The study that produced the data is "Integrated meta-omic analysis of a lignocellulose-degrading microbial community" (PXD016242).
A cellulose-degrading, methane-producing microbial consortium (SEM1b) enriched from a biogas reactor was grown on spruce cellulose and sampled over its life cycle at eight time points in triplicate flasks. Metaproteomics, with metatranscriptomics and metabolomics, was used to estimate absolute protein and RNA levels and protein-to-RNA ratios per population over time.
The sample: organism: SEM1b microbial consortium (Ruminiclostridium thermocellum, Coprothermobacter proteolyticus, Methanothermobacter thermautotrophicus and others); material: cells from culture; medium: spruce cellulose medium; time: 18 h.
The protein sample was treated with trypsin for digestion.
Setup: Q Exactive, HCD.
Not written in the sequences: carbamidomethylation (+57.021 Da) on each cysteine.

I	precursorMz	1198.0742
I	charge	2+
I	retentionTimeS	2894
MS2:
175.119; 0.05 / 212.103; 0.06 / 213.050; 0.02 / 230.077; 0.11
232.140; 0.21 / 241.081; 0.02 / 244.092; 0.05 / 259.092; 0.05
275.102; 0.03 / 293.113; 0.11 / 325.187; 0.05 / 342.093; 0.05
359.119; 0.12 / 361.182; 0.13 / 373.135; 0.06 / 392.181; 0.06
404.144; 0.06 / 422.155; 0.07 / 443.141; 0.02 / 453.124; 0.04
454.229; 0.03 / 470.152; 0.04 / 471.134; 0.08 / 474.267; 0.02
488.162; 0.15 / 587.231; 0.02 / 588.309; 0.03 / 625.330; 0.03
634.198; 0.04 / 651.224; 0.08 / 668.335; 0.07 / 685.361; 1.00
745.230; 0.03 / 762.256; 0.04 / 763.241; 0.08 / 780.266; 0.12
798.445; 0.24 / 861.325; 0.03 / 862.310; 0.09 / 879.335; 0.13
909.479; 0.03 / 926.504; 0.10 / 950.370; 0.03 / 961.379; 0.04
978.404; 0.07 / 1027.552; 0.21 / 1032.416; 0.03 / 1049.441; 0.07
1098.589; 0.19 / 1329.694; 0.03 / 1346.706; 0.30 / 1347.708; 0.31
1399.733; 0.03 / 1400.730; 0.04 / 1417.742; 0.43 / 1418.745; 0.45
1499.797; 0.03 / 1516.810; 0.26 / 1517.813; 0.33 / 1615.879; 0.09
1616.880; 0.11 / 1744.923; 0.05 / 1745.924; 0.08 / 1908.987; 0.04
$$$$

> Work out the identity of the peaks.
175.12 → y1 +R
232.14 → y2 +G
361.18 → y3 +E
474.27 → y4 +I
588.31 → y5 +N
685.36 → y6 +P
798.45 → y7 +I
926.50 → y8 +Q
1027.55 → y9 +T
1098.59 → y10 +A
1346.71 → y12 +FT
1417.74 → y13 +A
1516.81 → y14 +V
1615.88 → y15 +V
1744.92 → y16 +E
230.08 → b2 +DN
359.12 → b3 +E
488.16 → b4 +E
651.22 → b5 +Y
780.27 → b6 +E
879.34 → b7 +V
978.40 → b8 +V
1049.44 → b9 +A
668.34 → y6-NH3
909.48 → y8-NH3
1399.73 → y13-H2O
213.05 → b2-NH3
342.09 → b3-NH3
470.15 → b4-H2O
471.13 → b4-NH3
634.20 → b5-NH3
762.26 → b6-H2O
763.24 → b6-NH3
861.33 → b7-H2O
862.31 → b7-NH3
961.38 → b8-NH3
1032.42 → b9-NH3
212.10 → internal PN
241.08 → internal EE-H2O
244.09 → internal NE
259.09 → internal EE
275.10 → internal EY-H2O
293.11 → internal EY
325.19 → internal IPN
373.14 → internal NEE
392.18 → internal YEV
404.14 → internal EEY-H2O
422.16 → internal EEY
454.23 → internal PNIE
1347.71 → y12 iso1
1400.73 → y13-H2O iso1
1418.75 → y13 iso1
1517.81 → y14 iso1
1616.88 → y15 iso1
1745.92 → y16 iso1

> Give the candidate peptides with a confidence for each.
DNEEYEVVAFTATQIPNIEGR
Reliability: 98%
Competing matches: none found

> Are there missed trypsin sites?
Count: 0.

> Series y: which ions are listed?
y1, y2, y3, y4, y5, y6, y7, y8, y9, y10, y12, y13, y14, y15 and y16.